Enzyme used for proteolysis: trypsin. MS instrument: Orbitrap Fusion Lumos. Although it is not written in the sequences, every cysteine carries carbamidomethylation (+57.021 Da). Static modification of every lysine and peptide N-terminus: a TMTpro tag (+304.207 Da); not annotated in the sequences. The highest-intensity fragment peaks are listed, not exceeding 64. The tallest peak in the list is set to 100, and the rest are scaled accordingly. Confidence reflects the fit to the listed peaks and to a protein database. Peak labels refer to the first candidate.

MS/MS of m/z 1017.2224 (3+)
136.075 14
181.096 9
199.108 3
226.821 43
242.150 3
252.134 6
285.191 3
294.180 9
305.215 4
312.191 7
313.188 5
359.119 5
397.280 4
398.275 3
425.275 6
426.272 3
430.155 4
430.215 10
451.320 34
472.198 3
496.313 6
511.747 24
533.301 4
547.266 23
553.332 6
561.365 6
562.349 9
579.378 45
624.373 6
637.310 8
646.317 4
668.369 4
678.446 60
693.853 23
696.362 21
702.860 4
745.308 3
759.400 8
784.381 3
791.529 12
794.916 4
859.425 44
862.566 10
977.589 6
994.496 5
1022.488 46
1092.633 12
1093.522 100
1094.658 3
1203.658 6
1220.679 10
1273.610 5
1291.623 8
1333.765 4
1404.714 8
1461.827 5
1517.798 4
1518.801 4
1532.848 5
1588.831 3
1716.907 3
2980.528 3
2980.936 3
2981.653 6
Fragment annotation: {"451.320": "y1 +K", "579.378": "y2 +Q", "678.446": "y3 +V", "791.529": "y4 +I", "862.566": "y5 +A", "977.589": "y6 +D", "1220.679": "y8 +QD", "1333.765": "y9 +L", "1461.827": "y11 +GA", "1532.848": "y12 +A", "533.301": "b3 +GNG", "696.362": "b4 +Y", "859.425": "b5 +Y", "1022.488": "b6 +Y", "1093.522": "b7 +A", "1291.623": "b9 +PT", "1404.714": "b10 +L", "1517.798": "b11 +L", "1588.831": "b12 +A", "561.365": "y2-H2O", "562.349": "y2-NH3", "1203.658": "y8-NH3", "1273.610": "b9-H2O", "668.369": "a4", "994.496": "a6", "181.096": "int(PT-H2O)", "199.108": "int(PT)", "242.150": "int(LQ)", "294.180": "int(PTL-H2O)", "312.191": "int(PTL)", "313.188": "int(ALQ)", "359.119": "int(QDD)", "425.275": "int(PTLL)", "430.155": "int(QDDA)", "496.313": "int(PTLLA)", "553.332": "int(PTLLAG)", "136.075": "immonium Y", "305.215": "intact tag", "1518.801": "b11 M+1"}
Shortlist:
* GNGYYYAPTLLAGALQDDAIVQK | almost certain
Mods: only the fixed ones
Formula: C127[13C]14H219N29[15N]4O41
Calculated mass: 3048.6417 Da
Cleavages seen: 17 of 22
Observed mass: 3048.645 Da